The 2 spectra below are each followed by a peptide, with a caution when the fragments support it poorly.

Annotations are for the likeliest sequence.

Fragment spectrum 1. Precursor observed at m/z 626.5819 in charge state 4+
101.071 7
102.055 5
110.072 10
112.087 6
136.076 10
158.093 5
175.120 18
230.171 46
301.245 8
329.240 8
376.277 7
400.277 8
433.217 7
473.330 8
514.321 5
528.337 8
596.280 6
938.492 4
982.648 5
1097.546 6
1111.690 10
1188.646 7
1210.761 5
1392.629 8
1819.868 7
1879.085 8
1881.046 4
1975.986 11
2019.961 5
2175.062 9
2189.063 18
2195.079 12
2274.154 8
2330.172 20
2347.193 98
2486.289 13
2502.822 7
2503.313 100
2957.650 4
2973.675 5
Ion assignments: none
ID: not identified
Observed mass: 2502.298 Da

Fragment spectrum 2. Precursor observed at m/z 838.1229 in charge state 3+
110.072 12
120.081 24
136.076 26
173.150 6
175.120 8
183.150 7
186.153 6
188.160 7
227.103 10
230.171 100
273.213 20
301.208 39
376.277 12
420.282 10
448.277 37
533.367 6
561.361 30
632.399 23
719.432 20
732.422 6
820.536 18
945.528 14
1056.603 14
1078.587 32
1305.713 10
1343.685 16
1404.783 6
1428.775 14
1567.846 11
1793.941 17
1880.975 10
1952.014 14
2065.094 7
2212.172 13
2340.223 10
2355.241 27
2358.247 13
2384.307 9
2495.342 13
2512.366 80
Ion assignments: none
ID: unknown
Observed mass: 2511.347 Da

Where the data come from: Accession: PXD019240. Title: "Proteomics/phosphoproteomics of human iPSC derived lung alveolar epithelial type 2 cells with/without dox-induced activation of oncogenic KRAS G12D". The sample is from Homo sapiens. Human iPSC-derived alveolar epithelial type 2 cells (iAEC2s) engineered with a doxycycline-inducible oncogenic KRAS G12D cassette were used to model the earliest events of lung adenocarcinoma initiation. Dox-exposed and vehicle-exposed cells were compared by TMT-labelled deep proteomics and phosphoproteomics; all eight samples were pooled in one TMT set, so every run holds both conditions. Tryptic digestion, TMT 10-plex labelling of eight samples, pooling, basic reversed-phase HPLC into 12 fractions; each fraction analysed directly for proteome and after phosphopeptide enrichment; HCD on Q Exactive HF-X; MaxQuant/Andromeda peak lists. The sample: strain: iPSC line with NKX2-1 GFP and SFTPC tdTomato reporters; material: iPSC-derived alveolar epithelial type 2 cells; genotype: doxycycline-inducible KRAS G12D in AAVS1; extract: whole proteome; tmt mix: doxycycline vs vehicle. Peptides were generated by digestion with trypsin. Instrument for these spectra: Q Exactive HF-X. These are deconvoluted peaks, so an ion of higher charge, the precursor included, can appear at its 1+ m/z.